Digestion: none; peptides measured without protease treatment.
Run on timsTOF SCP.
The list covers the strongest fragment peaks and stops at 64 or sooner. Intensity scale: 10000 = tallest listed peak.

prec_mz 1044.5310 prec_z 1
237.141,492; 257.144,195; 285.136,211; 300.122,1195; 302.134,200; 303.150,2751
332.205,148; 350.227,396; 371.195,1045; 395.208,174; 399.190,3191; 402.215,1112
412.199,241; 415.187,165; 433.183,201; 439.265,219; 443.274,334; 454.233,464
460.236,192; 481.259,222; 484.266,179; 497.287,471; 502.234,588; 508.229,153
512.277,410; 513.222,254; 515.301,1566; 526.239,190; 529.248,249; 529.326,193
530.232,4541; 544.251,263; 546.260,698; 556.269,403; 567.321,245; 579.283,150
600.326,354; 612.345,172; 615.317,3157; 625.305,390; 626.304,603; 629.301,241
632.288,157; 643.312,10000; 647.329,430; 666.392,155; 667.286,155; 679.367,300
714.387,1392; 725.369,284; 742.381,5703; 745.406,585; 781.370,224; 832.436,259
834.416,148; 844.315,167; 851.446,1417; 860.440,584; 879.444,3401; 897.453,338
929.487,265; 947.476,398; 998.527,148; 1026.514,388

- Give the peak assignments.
  285.136 y2-H2O
300.122 b3
302.134 int(SDV)
303.150 y2
350.227 int(LVH)
371.195 a4
399.190 b4
402.215 y3
433.183 int(SDVM)
443.274 int(VMLV)
481.259 int(MLVH)
497.287 y4-H2O
502.234 a5
515.301 y4
530.232 b5
615.317 a6
625.305 b6-H2O
643.312 b6
714.387 a7
742.381 b7
745.406 y6
851.446 a8
860.440 y7
879.444 b8
947.476 y8
1026.514 p-H2O

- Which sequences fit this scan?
  PSDVMLVHF
P(correct): 99%

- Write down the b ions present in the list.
  b3, b4, b5, b6, b7 and b8.

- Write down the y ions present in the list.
  y2, y3, y4, y6, y7 and y8.

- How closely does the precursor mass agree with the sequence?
  By calculation the m/z is 1044.5183, which means an error of +12.2 ppm.

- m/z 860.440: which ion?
  m/z 860.440 is y7: the last 7 residues (DVMLVHF), charge 1+.